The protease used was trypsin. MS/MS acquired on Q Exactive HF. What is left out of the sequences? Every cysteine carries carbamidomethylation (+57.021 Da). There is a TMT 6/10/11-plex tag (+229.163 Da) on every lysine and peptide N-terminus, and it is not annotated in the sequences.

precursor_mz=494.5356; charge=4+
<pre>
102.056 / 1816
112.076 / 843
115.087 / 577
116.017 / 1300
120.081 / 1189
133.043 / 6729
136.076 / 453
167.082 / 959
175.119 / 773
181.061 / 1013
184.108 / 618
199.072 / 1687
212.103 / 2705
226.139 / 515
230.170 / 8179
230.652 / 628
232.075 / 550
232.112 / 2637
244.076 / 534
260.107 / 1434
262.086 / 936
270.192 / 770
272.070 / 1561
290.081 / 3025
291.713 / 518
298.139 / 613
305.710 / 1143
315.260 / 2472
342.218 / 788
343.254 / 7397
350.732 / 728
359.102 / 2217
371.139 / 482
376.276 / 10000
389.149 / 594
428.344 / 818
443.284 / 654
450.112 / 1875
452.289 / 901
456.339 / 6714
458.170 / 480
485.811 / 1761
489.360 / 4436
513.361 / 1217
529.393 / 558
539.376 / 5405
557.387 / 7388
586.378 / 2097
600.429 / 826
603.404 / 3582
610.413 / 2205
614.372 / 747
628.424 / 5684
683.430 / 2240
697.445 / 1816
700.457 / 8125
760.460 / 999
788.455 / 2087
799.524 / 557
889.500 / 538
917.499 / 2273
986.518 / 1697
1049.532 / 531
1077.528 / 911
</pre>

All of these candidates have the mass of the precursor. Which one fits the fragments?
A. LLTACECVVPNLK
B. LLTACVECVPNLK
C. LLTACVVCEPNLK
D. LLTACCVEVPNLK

A = LLTACECVVPNLK. Matching b and y ions: 13 for A, 11 for B, 10 for C and 11 for D.

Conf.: 0.99
What each peak is:
  102.06 immonium E
  133.04 immonium C(cam)
  184.11 int PN-28
  212.10 int PN
  230.17 whole tag
  232.08 int AC
  232.11 int CV-28
  260.11 int CV
  262.09 int CE-28
  272.07 int CE-18
  290.08 int CE
  315.26 a1
  342.22 y4-17(2+)
  343.25 b1
  350.73 y4(2+)
  371.14 int ECV-18
  376.28 y1
  389.15 int ECV
  428.34 a2
  450.11 int CEC
  456.34 b2
  489.36 y2
  529.39 a3
  539.38 b3-18
  557.39 b3
  586.38 y3-17
  600.43 a4
  603.40 y3
  610.41 b4-18
  628.42 b4
  683.43 y4-17
  700.46 y4
  760.46 a5
  788.46 b5
  799.52 y5
  889.50 a6
  917.50 b6
  1049.53 a7
  1077.53 b7